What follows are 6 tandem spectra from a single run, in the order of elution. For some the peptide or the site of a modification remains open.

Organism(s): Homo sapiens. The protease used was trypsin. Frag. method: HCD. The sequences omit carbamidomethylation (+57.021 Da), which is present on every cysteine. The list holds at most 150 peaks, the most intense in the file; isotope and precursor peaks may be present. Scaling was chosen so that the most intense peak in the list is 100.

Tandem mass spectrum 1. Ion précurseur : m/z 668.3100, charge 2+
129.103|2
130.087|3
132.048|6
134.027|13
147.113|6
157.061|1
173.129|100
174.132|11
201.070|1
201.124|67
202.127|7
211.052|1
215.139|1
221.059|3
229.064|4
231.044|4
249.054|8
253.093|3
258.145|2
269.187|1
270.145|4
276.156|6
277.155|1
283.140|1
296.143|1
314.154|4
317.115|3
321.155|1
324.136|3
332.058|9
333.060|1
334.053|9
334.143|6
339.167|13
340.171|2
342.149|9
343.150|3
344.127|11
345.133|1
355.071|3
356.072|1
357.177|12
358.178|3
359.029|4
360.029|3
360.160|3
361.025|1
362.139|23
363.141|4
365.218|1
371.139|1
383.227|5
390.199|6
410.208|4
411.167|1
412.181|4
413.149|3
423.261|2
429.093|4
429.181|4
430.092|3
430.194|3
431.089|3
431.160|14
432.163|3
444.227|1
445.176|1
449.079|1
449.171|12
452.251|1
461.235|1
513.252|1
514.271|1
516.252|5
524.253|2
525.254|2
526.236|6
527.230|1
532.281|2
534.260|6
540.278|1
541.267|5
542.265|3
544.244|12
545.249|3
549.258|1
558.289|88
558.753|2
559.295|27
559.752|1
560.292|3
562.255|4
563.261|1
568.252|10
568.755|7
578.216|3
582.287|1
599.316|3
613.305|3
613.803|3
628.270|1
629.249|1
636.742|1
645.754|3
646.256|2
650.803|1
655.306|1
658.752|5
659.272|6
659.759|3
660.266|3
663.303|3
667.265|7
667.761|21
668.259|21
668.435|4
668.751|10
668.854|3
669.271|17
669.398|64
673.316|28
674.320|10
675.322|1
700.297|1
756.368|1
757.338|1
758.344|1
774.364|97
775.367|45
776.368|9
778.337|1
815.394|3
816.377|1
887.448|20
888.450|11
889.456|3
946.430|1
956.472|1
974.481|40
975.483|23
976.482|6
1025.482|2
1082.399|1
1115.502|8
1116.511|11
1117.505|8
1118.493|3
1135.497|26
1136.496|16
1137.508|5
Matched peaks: a2 173.13, y7 774.36, y5 558.29, b2 201.12, y7 isotope 775.37, y9 974.48, y6 673.32, y5 isotope 559.30, y9 isotope 975.48, y8 887.45, y10-H2O 1116.51, y8 isotope 888.45, a2 isotope 174.13, y6 isotope 674.32, y7 2nd isotope 776.37, y10-H2O isotope 1117.51, b2 isotope 202.13, y2 276.16, y3 390.20, y9 2nd isotope 976.48, y1 147.11, y5-NH3 541.27, int. PANE 412.18, y1-NH3 130.09, y8 2nd isotope 889.46, y1-H2O 129.10, y2-H2O 258.15, y10-H2O++ 558.75, int. IT 215.14, y5-H2O 540.28, y6 2nd isotope 675.32, int. PAN 283.14, y4 461.24, y8++ 444.23, y7-NH3 757.34, y9-H2O 956.47, y6-H2O 655.31, y7-NH3 isotope 758.34
Proposed sequence: SLCSITDPANEK isolated at M+1 90%
PTMs: only the fixed ones
Calculated monoisotopic mass: 1333.6184 Da
Share of listed intensity explained: 53%

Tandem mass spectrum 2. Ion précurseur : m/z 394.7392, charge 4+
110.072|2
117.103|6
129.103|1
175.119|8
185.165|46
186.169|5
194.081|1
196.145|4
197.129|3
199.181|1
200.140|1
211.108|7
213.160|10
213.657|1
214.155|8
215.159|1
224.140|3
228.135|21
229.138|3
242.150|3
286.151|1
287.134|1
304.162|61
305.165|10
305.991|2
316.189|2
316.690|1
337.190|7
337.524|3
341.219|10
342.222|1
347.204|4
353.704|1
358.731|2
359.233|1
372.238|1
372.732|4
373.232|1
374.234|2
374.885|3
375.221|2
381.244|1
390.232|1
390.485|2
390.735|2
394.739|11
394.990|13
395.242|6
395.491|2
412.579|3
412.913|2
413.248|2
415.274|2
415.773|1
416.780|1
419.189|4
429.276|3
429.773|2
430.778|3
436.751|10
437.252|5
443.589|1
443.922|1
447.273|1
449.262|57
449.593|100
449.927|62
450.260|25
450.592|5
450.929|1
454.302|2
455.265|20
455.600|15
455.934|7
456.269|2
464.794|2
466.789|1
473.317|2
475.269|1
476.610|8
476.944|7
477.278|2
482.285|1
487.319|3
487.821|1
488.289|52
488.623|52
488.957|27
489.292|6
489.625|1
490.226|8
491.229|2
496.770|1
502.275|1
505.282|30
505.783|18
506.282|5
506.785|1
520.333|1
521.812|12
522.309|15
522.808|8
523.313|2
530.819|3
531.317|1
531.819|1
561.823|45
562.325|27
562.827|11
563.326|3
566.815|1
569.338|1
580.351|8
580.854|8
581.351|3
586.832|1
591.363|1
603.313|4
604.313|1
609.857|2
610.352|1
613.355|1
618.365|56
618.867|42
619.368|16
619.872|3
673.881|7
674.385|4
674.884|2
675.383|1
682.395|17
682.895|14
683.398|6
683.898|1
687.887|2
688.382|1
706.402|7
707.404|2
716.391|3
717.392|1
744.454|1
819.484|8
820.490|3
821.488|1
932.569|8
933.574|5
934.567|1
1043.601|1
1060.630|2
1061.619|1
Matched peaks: y2 304.16, y10++ 618.37, y12+++ 488.29, y12+++ isotope 488.62, a2 185.17, y9++ 561.82, y10++ isotope 618.87, y8++ 505.28, y12+++ 2nd isotope 488.96, y9++ isotope 562.33, int. VQ 228.14, y11+++ 455.27, y8++ isotope 505.78, y11++ 682.40, y10++ 2nd isotope 619.37, y11+++ isotope 455.60, y11++ isotope 682.90, parent++++ isotope 394.99, parent++++ 394.74, y9++ 2nd isotope 562.83, b3 341.22, b2 213.16, y2 isotope 305.17, y7++ 436.75, y1 175.12, int. QI-CO 214.16, y4 490.23, y11+++ 2nd isotope 455.93, y8+++ 337.19, y11-NH3++ 673.88, y12+++ 3rd isotope 489.29, y11++ 2nd isotope 683.40, parent++++ 2nd isotope 395.24, a2 isotope 186.17, y7++ isotope 437.25, y8++ 2nd isotope 506.28, y11-NH3++ isotope 674.39, y5 603.31, y3 419.19, int. QI 242.15, y10++ 3rd isotope 619.87, y6 716.39, b7++ 430.78, y9++ 3rd isotope 563.33, y8+++ isotope 337.52, b8++ 487.32, y9+++ 374.89, y10+++ 412.58, int. VQ isotope 229.14, y4 isotope 491.23, y11-NH3++ 2nd isotope 674.88, y10+++ isotope 412.91, parent++++ 3rd isotope 395.49, b4 454.30, immonium H 110.07, parent-NH3++++ 390.49, y10+++ 2nd isotope 413.25, y11+++ 3rd isotope 456.27, parent-NH3++++ isotope 390.74, y10-NH3++ 609.86, y9+++ isotope 375.22, b3 isotope 342.22, y2-H2O 286.15, y11++ 3rd isotope 683.90, y2-NH3 287.13, y8++ 3rd isotope 506.79, int. VQ-CO 200.14, int. QI-CO isotope 215.16, b8++ isotope 487.82, y6 isotope 717.39, int. ILHR 520.33, y8-NH3++ 496.77, y5 isotope 604.31, y11-NH3++ 3rd isotope 675.38
Proposed sequence: LVQILHRLLADER 99%
PTMs: none
Calculated monoisotopic mass: 1574.9257 Da
Share of listed intensity explained: 64%

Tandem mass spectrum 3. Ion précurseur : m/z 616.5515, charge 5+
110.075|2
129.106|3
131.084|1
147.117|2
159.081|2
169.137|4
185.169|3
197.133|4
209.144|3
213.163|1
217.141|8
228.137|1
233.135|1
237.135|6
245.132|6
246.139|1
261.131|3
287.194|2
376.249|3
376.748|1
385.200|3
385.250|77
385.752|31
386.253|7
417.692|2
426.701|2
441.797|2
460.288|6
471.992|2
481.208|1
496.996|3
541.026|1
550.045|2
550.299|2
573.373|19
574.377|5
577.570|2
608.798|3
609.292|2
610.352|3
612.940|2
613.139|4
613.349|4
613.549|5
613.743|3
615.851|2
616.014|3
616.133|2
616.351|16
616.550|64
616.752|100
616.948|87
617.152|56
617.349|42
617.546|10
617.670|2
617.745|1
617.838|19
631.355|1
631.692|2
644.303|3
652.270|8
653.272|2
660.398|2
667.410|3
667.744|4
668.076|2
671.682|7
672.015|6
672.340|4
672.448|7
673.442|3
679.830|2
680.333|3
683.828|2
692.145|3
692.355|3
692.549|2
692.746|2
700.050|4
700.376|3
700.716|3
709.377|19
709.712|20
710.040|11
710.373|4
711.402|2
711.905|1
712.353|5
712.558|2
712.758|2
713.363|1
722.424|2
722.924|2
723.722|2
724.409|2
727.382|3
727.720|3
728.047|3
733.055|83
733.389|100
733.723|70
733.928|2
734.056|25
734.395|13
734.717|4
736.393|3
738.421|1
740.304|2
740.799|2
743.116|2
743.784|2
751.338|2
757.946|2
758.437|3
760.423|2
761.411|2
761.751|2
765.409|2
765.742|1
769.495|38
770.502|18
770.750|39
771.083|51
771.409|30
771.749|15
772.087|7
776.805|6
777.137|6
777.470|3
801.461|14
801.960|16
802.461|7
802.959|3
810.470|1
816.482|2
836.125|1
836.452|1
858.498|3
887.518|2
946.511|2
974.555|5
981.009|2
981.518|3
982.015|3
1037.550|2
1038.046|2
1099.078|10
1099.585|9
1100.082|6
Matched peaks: parent^5 isotope 616.75, b21+++ isotope 733.39, parent^5 2nd isotope 616.95, b21+++ 733.06, y7++ 385.25, b21+++ 2nd isotope 733.72, parent^5 616.55, parent^5 3rd isotope 617.15, b22+++ isotope 771.08, b22+++ 770.75, y7 769.50, y7++ isotope 385.75, b21+++ 3rd isotope 734.06, b20+++ isotope 709.71, b20+++ 709.38, y5 573.37, y7 isotope 770.50, b20+++ 2nd isotope 710.04, b21++ 1099.08, b21++ isotope 1099.59, b6 652.27, y7++ 2nd isotope 386.25, b19+++ 671.68, y6 672.45, y4 460.29, y22+++ 776.81, b2 237.14, b19+++ isotope 672.02, y22+++ isotope 777.14, b21++ 2nd isotope 1100.08, y5 isotope 574.38, b20+++ 3rd isotope 710.37, parent-NH3^5 613.14, y19+++ isotope 667.74, y19+++ 667.41, b12++ 644.30, y22+++ 2nd isotope 777.47, b13++ isotope 680.33, b7 751.34, b8++ 426.70, b13++ 679.83, y21+++ 743.12, b6 isotope 653.27, y5++ 287.19, y8++ 441.80, y19+++ 2nd isotope 668.08, b8-H2O++ 417.69, b24+++ isotope 836.45, b24+++ 836.13, b4 481.21
Proposed sequence: HVEDGNVTVQHAALSALRNLAIPVINKAK 99%
PTMs: none
Calculated monoisotopic mass: 3077.7098 Da
Share of listed intensity explained: 72%

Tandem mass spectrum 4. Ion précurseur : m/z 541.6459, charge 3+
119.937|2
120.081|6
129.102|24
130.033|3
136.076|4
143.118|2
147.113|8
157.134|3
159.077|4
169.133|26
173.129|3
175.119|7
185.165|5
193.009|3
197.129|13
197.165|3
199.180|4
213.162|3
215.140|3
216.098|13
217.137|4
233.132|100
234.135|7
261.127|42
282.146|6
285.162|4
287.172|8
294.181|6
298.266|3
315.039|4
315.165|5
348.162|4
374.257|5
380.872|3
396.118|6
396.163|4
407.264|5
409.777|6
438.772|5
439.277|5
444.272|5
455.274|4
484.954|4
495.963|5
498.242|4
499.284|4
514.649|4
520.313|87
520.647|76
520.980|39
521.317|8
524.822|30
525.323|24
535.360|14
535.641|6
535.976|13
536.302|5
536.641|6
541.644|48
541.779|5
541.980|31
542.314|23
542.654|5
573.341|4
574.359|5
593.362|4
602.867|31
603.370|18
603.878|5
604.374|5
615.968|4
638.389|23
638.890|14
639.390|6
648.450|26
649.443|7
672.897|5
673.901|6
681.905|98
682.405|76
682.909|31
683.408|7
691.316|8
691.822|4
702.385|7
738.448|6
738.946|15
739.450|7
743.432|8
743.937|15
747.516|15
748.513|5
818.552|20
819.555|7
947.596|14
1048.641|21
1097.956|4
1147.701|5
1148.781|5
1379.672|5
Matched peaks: a2 233.13, y13++ 681.91, parent-CH4SO+++ 520.31, parent-CH4SO+++ isotope 520.65, y13++ isotope 682.41, parent+++ 541.64, b2 261.13, parent-CH4SO+++ 2nd isotope 520.98, y13++ 2nd isotope 682.91, parent+++ isotope 541.98, y11++ 602.87, y9++ 524.82, y5 648.45, y9++ isotope 525.32, y1-H2O 129.10, parent+++ 2nd isotope 542.31, y12++ 638.39, y9 1048.64, y7 818.55, y11++ isotope 603.37, y6 747.52, y12++ isotope 638.89, y8 947.60, y4 535.36, b2-CH4SO 197.13, int. SAG 216.10, parent-NH3+++ 535.98, y1 147.11, parent-CH4SO+++ 3rd isotope 521.32, y13++ 3rd isotope 683.41, y7 isotope 819.56, a2 isotope 234.14, y12++ 2nd isotope 639.39, immonium F 120.08, y7++ 409.78, parent-H2O+++ 535.64, y14++ 738.45, y3 407.26, y6 isotope 748.51, y13-H2O++ 672.90, y6++ 374.26, int. VL-CO 185.17, y10++ 574.36, int. SAGV 315.17, y10 1147.70, b3 348.16, int. SA 159.08, int. VL 213.16
Proposed sequence: M[Oxidation]LSAGVTEAVLKFLK 99%
PTMs: oxidation on M1
Calculated monoisotopic mass: 1621.9113 Da
Share of listed intensity explained: 79%

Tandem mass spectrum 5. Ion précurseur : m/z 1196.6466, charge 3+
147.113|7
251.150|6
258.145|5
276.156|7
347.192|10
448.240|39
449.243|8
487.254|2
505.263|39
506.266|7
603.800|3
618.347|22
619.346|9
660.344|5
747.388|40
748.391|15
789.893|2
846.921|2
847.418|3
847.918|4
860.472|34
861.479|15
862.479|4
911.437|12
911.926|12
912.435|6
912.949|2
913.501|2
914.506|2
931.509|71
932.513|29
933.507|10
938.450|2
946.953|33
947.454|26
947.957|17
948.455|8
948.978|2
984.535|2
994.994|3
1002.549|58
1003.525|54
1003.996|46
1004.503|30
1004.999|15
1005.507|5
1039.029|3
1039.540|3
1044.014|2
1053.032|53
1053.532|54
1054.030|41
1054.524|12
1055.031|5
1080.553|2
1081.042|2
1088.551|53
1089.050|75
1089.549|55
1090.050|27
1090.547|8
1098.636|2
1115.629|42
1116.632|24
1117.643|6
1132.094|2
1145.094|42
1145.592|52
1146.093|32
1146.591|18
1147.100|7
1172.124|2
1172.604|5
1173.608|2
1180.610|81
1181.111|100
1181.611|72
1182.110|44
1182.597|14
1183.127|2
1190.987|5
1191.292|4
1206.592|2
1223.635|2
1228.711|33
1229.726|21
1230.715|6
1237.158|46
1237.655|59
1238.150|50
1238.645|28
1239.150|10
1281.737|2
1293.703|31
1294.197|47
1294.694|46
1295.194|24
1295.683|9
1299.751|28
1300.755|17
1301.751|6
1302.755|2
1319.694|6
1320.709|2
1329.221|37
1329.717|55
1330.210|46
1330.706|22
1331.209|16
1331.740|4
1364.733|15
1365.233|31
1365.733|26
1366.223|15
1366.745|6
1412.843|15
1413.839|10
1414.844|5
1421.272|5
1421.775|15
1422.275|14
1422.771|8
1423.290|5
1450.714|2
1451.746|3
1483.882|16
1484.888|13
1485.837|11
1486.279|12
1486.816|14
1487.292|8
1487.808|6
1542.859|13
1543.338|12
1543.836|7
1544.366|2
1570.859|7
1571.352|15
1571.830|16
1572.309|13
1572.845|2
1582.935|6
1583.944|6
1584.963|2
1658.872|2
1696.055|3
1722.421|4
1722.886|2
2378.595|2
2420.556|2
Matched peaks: b22++ isotope 1181.11, b22++ 1180.61, b20++ isotope 1089.05, b22++ 2nd isotope 1181.61, y9 931.51, b23++ isotope 1237.66, y10 1002.55, b20++ 2nd isotope 1089.55, b25++ isotope 1329.72, b19++ isotope 1053.53, b19++ 1053.03, b20++ 1088.55, b21++ isotope 1145.59, b23++ 2nd isotope 1238.15, b24++ isotope 1294.20, b23++ 1237.16, b24++ 2nd isotope 1294.69, b25++ 2nd isotope 1330.21, b22++ 3rd isotope 1182.11, b21++ 1145.09, y11 1115.63, b19++ 2nd isotope 1054.03, y7 747.39, y5 505.26, y4 448.24, b25++ 1329.22, y8 860.47, b17++ 946.95, y12 1228.71, b21++ 2nd isotope 1146.09, y26-H2O++ 1365.23, b24++ 1293.70, y9 isotope 932.51, y13 1299.75, b23++ 3rd isotope 1238.65, b20++ 3rd isotope 1090.05, y26-H2O++ isotope 1365.73, b17++ isotope 947.45, y11 isotope 1116.63, b24++ 3rd isotope 1295.19, b25++ 3rd isotope 1330.71, y6 618.35, b21++ 3rd isotope 1146.59, y13 isotope 1300.76, b17++ 2nd isotope 947.96, y15 1483.88, b27++ isotope 1421.78, y7 isotope 748.39, y14 1412.84, b30++ isotope 1571.35, b26++ 1364.73, y8 isotope 861.48, b27++ 2nd isotope 1422.28, y15 isotope 1484.89, b16++ 911.44, b19++ 3rd isotope 1054.52, y14 isotope 1413.84, y3 347.19, y6 isotope 619.35, b27++ 3rd isotope 1422.77, b17++ 3rd isotope 948.46, y4 isotope 449.24, y5 isotope 506.27, y1 147.11, b30++ 1570.86, y2 276.16, b2 251.15, y16 isotope 1583.94, y13 2nd isotope 1301.75, y16 1582.94, y11 2nd isotope 1117.64, b12 1319.69, b27++ 1421.27, y14 2nd isotope 1414.84, y2-H2O 258.15, b12++ 660.34, y8 2nd isotope 862.48, b15++ 2nd isotope 847.92, b18-NH3++ 994.99, b11++ 603.80, b15++ isotope 847.42, b11 1206.59, b12 isotope 1320.71, b19-H2O++ 1044.01, y13-H2O 1281.74, y13 3rd isotope 1302.76, b17-NH3++ 938.45, b13 1450.71, y9-H2O 913.50, b14++ 789.89, y10-H2O 984.54, b15++ 846.92, y5-H2O 487.25, y9-H2O isotope 914.51
Proposed sequence: HLVTMATSEHVIMQNEALVALALIAALELGTAEK 99%
PTMs: none
Calculated monoisotopic mass: 3586.9103 Da
Share of listed intensity explained: 82%

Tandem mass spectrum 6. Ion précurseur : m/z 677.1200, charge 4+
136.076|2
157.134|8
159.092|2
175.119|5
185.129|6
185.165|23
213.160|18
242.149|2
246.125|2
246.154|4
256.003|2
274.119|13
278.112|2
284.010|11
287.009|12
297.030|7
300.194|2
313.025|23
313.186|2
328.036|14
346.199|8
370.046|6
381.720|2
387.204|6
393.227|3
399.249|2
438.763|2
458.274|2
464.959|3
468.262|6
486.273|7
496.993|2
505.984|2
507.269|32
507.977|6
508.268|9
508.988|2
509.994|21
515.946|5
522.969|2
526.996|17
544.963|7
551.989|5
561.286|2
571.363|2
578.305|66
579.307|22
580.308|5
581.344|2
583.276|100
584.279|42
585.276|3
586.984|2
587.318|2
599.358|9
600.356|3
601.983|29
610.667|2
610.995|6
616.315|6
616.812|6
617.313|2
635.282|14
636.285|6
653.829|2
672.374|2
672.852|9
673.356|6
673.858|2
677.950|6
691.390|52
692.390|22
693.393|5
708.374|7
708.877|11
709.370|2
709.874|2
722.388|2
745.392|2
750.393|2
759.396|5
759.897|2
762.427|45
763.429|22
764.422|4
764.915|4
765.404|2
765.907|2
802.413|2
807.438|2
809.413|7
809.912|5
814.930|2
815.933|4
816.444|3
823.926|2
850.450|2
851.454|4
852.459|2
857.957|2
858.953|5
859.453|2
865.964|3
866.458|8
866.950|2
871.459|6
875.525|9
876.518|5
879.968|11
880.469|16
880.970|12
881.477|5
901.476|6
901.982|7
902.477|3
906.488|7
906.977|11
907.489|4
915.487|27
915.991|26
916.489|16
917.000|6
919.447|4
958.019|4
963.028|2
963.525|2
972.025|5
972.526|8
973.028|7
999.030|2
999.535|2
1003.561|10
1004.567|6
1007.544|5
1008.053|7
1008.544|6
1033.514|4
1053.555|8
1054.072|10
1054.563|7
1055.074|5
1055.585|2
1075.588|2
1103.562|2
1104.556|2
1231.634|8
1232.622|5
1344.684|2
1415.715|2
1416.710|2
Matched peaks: y5 578.31, y6 691.39, y7 762.43, y4 507.27, b17++ 915.49, b17++ isotope 915.99, a2 185.17, y5 isotope 579.31, y6 isotope 692.39, y7 isotope 763.43, b2 213.16, b8-NH3 880.47, b17++ 2nd isotope 916.49, int. SW 274.12, b16++ 879.97, b17-NH3++ 906.98, y10 1003.56, b5 599.36, y4 isotope 508.27, y8 875.53, b18++ isotope 972.53, y20++ 1053.56, y6++ 346.20, int. LA-CO 157.13, b17-H2O++ 906.49, b19++ isotope 1008.05, b18++ 2nd isotope 973.03, b4 486.27, b4-H2O 468.26, int. LSW 387.20, int. LA 185.13, b16-NH3++ 871.46, y10 isotope 1004.57, y6 2nd isotope 693.39, b8-NH3 isotope 881.48, b18++ 972.03, b13++ 759.40, y1 175.12, b19++ 1007.54, y5 2nd isotope 580.31, b15++ 851.45, b14++ 815.93, y2 246.15, y3 393.23, b5 isotope 600.36, int. SW-CO 246.13, b13++ isotope 759.90, b3 300.19, y5-NH3 561.29, y7++ 381.72, parent-H2O++++ 672.37, a5 571.36, b13-H2O++ 750.39, a4 458.27, b18-H2O++ isotope 963.53, b19-NH3++ 999.03, b5-H2O 581.34, int. QL 242.15, int. QLA 313.19, b18-H2O++ 963.03, b14-NH3++ 807.44, immonium W 159.09, b19-NH3++ isotope 999.54, y7-NH3 745.39
Proposed sequence: VLSWIPSNNHQLQLAGALAIANFAR isolated at M+1 40%; alternatively VLSWIPSNN[Deamidated]HQLQLAGALAIANFAR 15%; alternatively VLSWIPSN[Deamidated]NHQLQLAGALAIANFAR 15%; alternatively VLSWIPSNNHQLQ[Deamidated]LAGALAIANFAR 10%